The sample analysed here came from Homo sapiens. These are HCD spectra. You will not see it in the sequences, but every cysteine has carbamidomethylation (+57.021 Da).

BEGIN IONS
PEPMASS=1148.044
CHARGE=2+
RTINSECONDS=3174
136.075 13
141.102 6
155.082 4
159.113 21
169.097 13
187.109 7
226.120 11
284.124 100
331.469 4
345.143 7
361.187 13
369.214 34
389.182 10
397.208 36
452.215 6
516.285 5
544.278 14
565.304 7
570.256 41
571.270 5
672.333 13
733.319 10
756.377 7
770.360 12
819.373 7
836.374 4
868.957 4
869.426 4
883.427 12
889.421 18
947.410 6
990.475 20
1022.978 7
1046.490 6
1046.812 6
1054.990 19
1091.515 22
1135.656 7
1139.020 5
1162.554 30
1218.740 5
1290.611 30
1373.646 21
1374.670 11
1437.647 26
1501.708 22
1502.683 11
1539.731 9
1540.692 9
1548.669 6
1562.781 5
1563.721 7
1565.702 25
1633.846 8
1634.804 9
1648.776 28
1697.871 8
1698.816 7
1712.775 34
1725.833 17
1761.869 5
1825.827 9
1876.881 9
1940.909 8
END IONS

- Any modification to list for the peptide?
  Yes (oxidation on M9).

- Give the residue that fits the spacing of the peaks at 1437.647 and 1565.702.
  The residue matching the gap of 128.055 is glutamine (Q), residue mass 128.059.

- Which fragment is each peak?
  345.143 y(2); 570.256 y(5); 733.319 y(6); 889.421 y(7); 990.475 y(8); 1091.515 y(9); 1162.554 y(10); 1290.611 y(11); 1437.647 y(12); 1565.702 y(13); 1712.775 y(14); 1054.990 y(18)^2+; 187.109 b(2); 1725.833 b(15); 1373.646 y(12)-64; 1501.708 y(13)-64; 1548.669 y(13)-17; 1648.776 y(14)-64; 1761.869 y(15)-64; 1876.881 y(16)-64; 169.097 b(2)-18; 452.215 b(5)-18; 565.304 b(6)-18; 159.113 a(2); 155.082 internal PG; 226.120 internal PGA; 284.124 internal PAD; 389.182 internal YPGA; 397.208 internal PADI; 544.278 internal PADIF; 672.333 internal PADIFQ; 136.075 immonium Y

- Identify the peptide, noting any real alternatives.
  SVPADIFQM(+15.99)QATTRYPGAYY
Probability correct: 0.99

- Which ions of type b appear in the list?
  b2 and b15.

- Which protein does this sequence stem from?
  Fibulin-5 (FBLN5, Q9UBX5), residues 360 to 379.

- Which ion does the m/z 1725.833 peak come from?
  mz=1725.833; ion=b(15); description=the first 15 residues (SVPADIFQMQATTRY), charge 1+